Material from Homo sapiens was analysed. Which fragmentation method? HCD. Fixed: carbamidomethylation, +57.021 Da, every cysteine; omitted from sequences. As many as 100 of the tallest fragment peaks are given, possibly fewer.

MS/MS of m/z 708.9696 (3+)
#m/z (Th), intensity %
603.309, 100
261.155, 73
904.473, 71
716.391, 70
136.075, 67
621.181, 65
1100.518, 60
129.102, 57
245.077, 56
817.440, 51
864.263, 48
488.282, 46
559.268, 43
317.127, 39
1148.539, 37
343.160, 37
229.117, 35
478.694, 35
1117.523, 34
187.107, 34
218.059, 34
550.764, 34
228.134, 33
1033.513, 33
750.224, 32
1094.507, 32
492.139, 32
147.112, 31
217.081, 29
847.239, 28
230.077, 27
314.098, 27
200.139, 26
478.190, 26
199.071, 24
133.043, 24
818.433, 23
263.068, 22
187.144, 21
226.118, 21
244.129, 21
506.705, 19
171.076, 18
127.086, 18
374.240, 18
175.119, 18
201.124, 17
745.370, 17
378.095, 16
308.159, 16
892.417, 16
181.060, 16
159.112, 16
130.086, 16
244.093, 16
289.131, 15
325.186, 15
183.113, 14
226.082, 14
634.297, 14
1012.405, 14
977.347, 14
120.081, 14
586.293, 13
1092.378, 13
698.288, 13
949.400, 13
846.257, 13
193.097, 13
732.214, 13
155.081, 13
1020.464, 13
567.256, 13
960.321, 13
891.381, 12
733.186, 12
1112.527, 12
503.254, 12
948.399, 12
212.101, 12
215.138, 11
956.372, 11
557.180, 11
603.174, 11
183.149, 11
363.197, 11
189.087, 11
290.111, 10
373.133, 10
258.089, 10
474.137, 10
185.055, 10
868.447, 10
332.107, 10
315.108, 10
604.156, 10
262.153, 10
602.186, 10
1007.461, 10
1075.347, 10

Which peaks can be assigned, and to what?
129.10  y1-H2O
130.09  y1-NH3
147.11  y1
199.07  b2-CH4SO
244.13  y2-NH3
261.16  y2
263.07  b2
314.10  b3-CH4SO
332.11  DES internal
343.16  NLD internal
373.13  NEE internal
374.24  y3
378.10  b3
488.28  y4
492.14  b4
557.18  b5-CH4SO
603.17  b5-H2O
603.31  y5
604.16  b5-NH3
621.18  b5
716.39  y6
732.21  b6-H2O
750.22  b6
817.44  y7
846.26  b7-H2O
847.24  b7-NH3
864.26  b7
904.47  y8
960.32  b8-NH3
977.35  b8
1033.51  y9
1075.35  b9-NH3
1092.38  b9
1148.54  y10

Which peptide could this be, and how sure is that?
M(ox)DDNEENLDESTIDNLNK
Certainty: secure

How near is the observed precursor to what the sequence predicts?
The calculated value is m/z 708.9673, and the resulting error is +3.2 ppm.